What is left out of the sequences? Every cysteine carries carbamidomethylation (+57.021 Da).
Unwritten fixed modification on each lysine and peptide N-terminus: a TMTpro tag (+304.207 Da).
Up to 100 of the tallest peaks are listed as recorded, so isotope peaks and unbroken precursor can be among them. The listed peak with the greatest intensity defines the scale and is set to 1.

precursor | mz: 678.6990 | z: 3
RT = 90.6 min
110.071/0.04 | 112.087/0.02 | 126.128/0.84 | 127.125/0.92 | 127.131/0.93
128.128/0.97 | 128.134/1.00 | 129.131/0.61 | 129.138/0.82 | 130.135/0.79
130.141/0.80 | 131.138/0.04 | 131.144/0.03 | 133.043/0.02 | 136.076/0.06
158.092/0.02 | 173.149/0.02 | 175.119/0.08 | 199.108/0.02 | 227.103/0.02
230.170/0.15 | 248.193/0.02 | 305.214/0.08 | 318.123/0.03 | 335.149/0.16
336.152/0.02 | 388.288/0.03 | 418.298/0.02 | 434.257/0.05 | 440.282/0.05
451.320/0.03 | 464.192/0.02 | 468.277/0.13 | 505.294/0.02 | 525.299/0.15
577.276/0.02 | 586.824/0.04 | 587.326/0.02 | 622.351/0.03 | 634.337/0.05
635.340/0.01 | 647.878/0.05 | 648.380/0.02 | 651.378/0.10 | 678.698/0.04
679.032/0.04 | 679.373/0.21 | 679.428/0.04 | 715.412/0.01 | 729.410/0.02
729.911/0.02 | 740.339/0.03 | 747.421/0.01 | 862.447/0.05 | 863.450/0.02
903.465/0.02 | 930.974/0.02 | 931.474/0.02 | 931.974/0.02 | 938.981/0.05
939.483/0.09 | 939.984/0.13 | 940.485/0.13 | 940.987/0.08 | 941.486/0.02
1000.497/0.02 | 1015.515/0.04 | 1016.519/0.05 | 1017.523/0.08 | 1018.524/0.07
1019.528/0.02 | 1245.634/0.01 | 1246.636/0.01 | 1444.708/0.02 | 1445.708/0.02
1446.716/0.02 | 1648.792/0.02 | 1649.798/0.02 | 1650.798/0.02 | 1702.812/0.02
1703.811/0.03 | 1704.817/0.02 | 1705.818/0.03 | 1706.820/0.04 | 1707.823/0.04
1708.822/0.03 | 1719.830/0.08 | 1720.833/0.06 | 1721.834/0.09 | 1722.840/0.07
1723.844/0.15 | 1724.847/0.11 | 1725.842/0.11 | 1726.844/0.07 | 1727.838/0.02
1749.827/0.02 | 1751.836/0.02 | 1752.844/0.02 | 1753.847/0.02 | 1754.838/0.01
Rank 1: EAELDKYLECR
Confidence: near certain, 99%
Molecular formula: C76[13C]14H146N18[15N]4O28S; Monoisotopic mass: 2033.0749 Da; Precursor mass error: +0.1 ppm; Bonds covered: 10 of 10; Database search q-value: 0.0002; Protein match: Protein phosphatase 1A (PPM1A, P35813); Protein positions: 305-315; Taxon: Homo sapiens; Neutral mass: 2033.075 Da; Residues whose order the peaks leave open: none
Peak assignments: 128.134 reporter | 128.128 reporter | 127.131 reporter | 127.125 reporter | 126.128 reporter | 129.138 reporter | 130.141 reporter | 130.135 reporter | 129.131 reporter | 335.149 y2 | 305.214 intact tag | 175.119 y1 | 136.076 Y immonium | 634.337 b3 | 862.447 b5 | 434.257 b1 | 647.878 b6^2 | 679.032 precursor^3 M+1 | 678.698 precursor^3 | 586.824 y6^2 | 131.138 reporter | 740.339 y5 | 318.123 y2-NH3 | 131.144 reporter | 158.092 y1-NH3 | 505.294 b2 | 587.326 y6^2 M+1 | 577.276 y4 | 464.192 y3 | 336.152 y2 M+1 | 112.087 R-NH3 immonium | 729.410 b7^2 | 648.380 b6^2 M+1 | 863.450 b5 M+1 | 729.911 b7^2 M+1 | 133.043 C(cam) immonium | 747.421 b4 | 635.340 b3 M+1

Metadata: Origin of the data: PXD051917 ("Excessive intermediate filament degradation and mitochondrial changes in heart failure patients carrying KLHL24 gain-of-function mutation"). The specimen is from Homo sapiens. The proteins were cleaved with trypsin. Setup: Orbitrap Exploris 480, HCD.